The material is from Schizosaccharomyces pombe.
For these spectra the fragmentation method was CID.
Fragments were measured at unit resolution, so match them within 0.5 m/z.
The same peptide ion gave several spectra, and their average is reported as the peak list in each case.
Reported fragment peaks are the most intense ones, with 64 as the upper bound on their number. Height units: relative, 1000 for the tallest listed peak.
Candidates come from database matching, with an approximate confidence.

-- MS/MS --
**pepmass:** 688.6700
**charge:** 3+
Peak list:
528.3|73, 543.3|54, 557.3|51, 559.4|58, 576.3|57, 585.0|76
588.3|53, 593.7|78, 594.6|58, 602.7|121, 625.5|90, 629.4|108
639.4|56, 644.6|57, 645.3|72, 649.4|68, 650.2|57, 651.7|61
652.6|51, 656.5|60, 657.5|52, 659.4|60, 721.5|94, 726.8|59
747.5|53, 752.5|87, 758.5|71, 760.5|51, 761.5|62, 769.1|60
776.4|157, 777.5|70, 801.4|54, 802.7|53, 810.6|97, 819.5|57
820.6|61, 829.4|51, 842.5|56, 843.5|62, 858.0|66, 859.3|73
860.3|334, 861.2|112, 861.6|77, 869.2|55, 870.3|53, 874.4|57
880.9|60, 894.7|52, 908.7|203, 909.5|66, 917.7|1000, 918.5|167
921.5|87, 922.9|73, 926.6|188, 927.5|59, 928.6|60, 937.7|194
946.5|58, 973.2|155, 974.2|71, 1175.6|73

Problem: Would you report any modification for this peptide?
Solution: Yes; oxidation on M13.

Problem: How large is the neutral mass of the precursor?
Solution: 2062.988 Da. Working: subtract the proton mass 1.00728 from the m/z, then multiply by 3.

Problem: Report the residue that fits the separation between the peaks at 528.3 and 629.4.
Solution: The residue mass of threonine (T) is 101.0, which matches the gap of 101.1.

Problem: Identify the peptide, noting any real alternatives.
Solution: VINDTFGIEEGLM(ox)TTVHAT
Est. probability: 99%

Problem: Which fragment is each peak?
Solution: 528.3 is y5, 543.3 is b5, 602.7 is y11^2, 629.4 is y6, 659.4 is y12^2, 752.5 is y14-H2O^2, 761.5 is y14^2, 776.4 is y7, 777.5 is y7 M+1, 810.6 is b15-H2O^2, 842.5 is b8-H2O, 843.5 is b8-NH3, 917.7 is y17-H2O^2, 926.6 is y17^2, 937.7 is b17^2, 946.5 is y9, 973.2 is b18^2, 1175.6 is b11

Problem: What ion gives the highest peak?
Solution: m/z 917.7: y17-H2O^2, the last 17 residues (NDTFGIEEGLMTTVHAT), charge 2+ after loss of water.

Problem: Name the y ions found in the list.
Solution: y5, y6, y7, y9, y11, y12, y14 and y17.

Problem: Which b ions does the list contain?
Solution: b5, b11, b17 and b18.